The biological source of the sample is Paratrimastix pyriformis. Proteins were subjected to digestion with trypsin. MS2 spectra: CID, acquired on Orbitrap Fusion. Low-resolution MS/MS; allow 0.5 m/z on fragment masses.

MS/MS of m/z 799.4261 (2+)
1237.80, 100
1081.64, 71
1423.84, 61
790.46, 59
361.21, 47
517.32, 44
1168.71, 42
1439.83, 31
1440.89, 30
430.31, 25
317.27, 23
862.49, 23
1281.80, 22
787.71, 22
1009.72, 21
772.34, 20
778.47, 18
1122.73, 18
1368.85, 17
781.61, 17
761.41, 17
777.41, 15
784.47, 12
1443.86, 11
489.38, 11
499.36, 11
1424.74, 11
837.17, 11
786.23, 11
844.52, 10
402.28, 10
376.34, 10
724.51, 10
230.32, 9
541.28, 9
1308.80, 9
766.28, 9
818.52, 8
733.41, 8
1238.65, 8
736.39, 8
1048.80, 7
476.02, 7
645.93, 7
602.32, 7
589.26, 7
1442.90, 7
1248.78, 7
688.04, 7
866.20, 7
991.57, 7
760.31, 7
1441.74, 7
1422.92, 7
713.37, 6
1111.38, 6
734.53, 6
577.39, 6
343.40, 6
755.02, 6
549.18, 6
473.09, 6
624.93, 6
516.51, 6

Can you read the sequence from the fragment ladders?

The precursor's neutral mass is 1596.838 Da, given m/z 799.4261 and charge 2+.

y series, reading in from the C-terminus, initial value water plus a proton (19.018):
y ion 361.21: +342.19 = a gap that could be R + W
y ion 589.26: +228.05 = a gap that could be D + L/I, or E + V, or M + P, or N + N
y ion 736.39: +147.13 = F
y ion 1081.64: +345.25 = a gap, left open
y ion 1168.71: +87.07 = S
y ion 1281.80: +113.09 = L/I
From the last y ion to the whole peptide (MH+): 316.04 = S with the terminal +229.16

b-ion series, N-terminus onward, starting at 1.007 (a proton):
b1 317.27: +316.26 = S with the terminal +229.16
b2 430.31: +113.04 = L/I
b3 517.32: +87.01 = S
b5 761.41: +244.09 = a gap that could be D + E, or F + P, or L/I + M, or M(+15.99) + P
b6 862.49: +101.08 = T
b7 1009.72: +147.23 = F
b8 1122.73: +113.01 = L/I
b9 1237.80: +115.07 = D
b10 1308.80: +71.00 = A
b11 1423.84: +115.04 = D
Interval from the last b ion to the full peptide (MH+ less H2O): 155.99 = R

Putting the steps together: [TMT6plex]-SLS(244.09 Da)TFLDADR. This is not a full sequence. L is written for L/I.

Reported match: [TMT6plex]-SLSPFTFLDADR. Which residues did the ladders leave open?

PF weighs 244.121, for the gap of 244.09.
Calculated mass 1596.835 Da; observed 1596.838 Da.

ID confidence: 99%
Labelled peaks:
b1: 317.27
y3-H2O: 343.40
y3: 361.21
a2: 402.28
b2: 430.31
a3: 489.38
b3-H2O: 499.36
b3: 517.32
y9^2: 541.28
y5: 589.26
a5: 733.41
y6: 736.39
b5: 761.41
precursor-H2O^2: 790.46
b6-H2O: 844.52
b6: 862.49
b7-H2O: 991.57
b7: 1009.72
y9: 1081.64
b8: 1122.73
y10: 1168.71
b9: 1237.80
b9 M+1: 1238.65
y11: 1281.80
b10: 1308.80
b11: 1423.84
b11 M+1: 1424.74